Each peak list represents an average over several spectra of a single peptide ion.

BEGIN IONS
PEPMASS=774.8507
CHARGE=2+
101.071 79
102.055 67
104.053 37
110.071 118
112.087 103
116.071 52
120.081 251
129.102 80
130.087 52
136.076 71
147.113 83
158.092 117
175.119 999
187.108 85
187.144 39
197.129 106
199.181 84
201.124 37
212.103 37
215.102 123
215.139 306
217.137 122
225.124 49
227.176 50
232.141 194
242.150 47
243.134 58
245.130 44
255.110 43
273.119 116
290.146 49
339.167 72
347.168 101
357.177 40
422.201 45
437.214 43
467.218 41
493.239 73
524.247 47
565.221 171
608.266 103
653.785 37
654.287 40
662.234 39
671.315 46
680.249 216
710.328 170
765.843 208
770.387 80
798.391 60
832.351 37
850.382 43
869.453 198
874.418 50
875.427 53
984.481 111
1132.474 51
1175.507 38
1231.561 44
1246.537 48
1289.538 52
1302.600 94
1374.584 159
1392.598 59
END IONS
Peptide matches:
1. ELNADDVVFSFDR + a sodium ion in place of a proton (+21.982 Da) (site open)	near certain, 99%
Explained peaks:
| m/z | ion |
|---|---|
| 175.119 | y1 |
| 120.081 | Imm-F |
| 680.249 | b6 |
| 765.843 | prec-H2O(2+) |
| 869.453 | y7 |
| 565.221 | b5 |
| 1374.584 | b12 |
| 215.102 | internal DV |
| 158.092 | y1-NH3 |
| 273.119 | y2-NH3 |
| 984.481 | y8 |
| 112.087 | Imm-R-NH3 |
| 187.108 | internal DV-CO |
| 770.387 | y6 |
| 290.146 | y2 |
| 524.247 | y4 |
| 671.315 | y5 |
| 437.214 | y3 |
| 654.287 | y5-NH3 |
| 662.234 | b6-H2O |

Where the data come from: The sample was taken from Escherichia coli. Which fragmentation method? HCD.